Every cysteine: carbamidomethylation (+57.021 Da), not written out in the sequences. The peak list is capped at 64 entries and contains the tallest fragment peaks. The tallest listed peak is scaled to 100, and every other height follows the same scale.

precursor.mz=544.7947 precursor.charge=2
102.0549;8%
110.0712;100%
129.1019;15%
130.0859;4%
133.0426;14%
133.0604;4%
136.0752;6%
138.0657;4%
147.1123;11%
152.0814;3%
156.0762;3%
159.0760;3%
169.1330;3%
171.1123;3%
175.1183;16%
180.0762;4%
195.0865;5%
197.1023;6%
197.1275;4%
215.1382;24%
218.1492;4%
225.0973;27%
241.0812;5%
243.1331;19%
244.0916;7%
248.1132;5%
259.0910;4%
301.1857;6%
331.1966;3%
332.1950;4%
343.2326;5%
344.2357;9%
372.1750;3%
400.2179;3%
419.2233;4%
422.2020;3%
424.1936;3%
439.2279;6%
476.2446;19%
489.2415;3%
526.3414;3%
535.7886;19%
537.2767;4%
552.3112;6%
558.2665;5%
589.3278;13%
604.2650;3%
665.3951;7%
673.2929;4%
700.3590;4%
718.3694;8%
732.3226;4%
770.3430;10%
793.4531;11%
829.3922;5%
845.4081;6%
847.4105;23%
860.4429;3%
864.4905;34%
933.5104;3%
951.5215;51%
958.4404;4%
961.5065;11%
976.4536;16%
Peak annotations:
  175.12 y1+ +R
  439.23 y3+ +YT
  552.31 y4+ +I
  665.40 y5+ +L
  793.45 y6+ +Q
  864.49 y7+ +A
  951.52 y8+ +S
  225.10 b2+ +HS
  424.19 b4+ +AQ
  537.28 b5+ +L
  422.20 y3-NH3+
  933.51 y8-H2O+
  197.10 a2+
  535.79 precursor-H2O++
  159.08 internal SA
  400.22 internal SAQL
  110.07 imm. H
  136.08 imm. Y
Call: HSAQLIYTR (near certain, 99%)
Calculated mass: 1087.5774 Da | Cleavages seen: 7 of 8
Probable co-eluting peptide: IEEELGSNAK/2 at m/z 545.27, with y1+ 147.11, y2+ 218.15, b2+ 243.13, b3+ 372.18, y4+ 419.22, y5+ 476.24, y6+ 589.33, y7+ 718.37, y8+ 847.41, y9+ 976.45

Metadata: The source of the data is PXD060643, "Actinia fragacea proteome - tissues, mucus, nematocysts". Species: Actinia fragacea. Recorded for this sample: extract: SDT buffer protein extract, trypsin digest. Cleavage enzyme: trypsin. Tandem mass spectra were obtained on Q Exactive HF by means of HCD fragmentation.